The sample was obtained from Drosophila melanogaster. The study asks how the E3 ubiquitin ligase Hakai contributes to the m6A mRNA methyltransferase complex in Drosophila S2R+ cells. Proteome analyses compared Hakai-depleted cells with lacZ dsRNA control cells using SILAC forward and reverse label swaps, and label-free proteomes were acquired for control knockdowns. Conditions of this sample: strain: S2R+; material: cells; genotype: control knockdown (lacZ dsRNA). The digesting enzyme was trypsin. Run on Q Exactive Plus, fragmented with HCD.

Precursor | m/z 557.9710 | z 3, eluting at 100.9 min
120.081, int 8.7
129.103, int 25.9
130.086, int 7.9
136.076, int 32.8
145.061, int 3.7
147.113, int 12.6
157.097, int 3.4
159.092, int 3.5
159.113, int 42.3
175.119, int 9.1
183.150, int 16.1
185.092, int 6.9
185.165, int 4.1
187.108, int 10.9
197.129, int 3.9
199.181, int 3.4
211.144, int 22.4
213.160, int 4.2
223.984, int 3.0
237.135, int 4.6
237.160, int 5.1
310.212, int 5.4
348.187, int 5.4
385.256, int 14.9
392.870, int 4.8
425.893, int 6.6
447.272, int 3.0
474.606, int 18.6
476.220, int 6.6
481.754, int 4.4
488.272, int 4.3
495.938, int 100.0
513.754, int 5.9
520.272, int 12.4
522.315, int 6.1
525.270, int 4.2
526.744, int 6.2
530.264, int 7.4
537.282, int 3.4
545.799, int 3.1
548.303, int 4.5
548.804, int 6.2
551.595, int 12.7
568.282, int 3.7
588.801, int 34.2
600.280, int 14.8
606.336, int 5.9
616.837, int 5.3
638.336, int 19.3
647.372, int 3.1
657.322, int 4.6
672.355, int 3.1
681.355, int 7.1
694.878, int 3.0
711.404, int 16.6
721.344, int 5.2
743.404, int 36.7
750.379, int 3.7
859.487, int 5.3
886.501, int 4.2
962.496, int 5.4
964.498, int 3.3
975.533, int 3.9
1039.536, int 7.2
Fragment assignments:
y1 175.12
y3 385.26
y4 522.32
y9 1039.54
y9^2 520.27
y10^2 588.80
y11^2 638.34
y12^2 694.88
y13^2 743.40
y13^3 495.94
b2 187.11
y8-H2O 964.50
y9-CH4SO 975.53
y9-CH4SO^2 488.27
y11-CH4SO^2 606.34
y13-CH4SO^2 711.40
a2 159.11
internal VPI 310.21
internal PIVH 447.27
Best match: SVPIVHGAEM[Oxidation]IHPLR
How sure: firm
Mods: oxidation on M10
Calculated mass: 1670.8926 Da
Precursor mass error: -0.9 ppm
Share of listed intensity explained: 50%
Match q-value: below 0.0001
Order not shown by the fragments: S1-V2, G7-I11, P13-L14
Likely also present: SGYEAAKWEVTVSNK, 3+, precursor 556.95. Ions: b2 145.06, y1 147.11, y3 348.19, y5 548.30, y6 647.37, y8 962.50